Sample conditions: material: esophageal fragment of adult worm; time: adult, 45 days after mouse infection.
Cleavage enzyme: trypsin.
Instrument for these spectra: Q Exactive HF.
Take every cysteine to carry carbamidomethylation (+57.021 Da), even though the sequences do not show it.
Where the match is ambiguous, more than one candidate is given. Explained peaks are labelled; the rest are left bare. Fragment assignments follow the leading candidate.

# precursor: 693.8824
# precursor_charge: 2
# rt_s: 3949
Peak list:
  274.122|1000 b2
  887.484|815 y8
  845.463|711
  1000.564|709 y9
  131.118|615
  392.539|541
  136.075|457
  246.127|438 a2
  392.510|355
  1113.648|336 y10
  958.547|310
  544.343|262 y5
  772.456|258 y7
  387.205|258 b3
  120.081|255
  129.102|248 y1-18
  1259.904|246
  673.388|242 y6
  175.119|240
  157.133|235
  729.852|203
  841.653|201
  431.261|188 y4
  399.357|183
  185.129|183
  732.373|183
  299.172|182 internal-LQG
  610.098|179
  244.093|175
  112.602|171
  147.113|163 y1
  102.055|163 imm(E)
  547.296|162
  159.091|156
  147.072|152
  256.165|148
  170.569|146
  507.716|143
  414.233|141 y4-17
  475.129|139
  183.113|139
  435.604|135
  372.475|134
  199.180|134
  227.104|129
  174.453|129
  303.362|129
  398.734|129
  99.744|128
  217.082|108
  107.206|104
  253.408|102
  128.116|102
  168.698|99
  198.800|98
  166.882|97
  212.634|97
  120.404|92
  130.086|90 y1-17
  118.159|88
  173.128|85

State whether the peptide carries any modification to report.
None.

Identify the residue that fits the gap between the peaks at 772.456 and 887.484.
The interval measures 115.028 and matches aspartate (D), residue mass 115.027.

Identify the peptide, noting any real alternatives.
* ICILDVELQGVK - 99%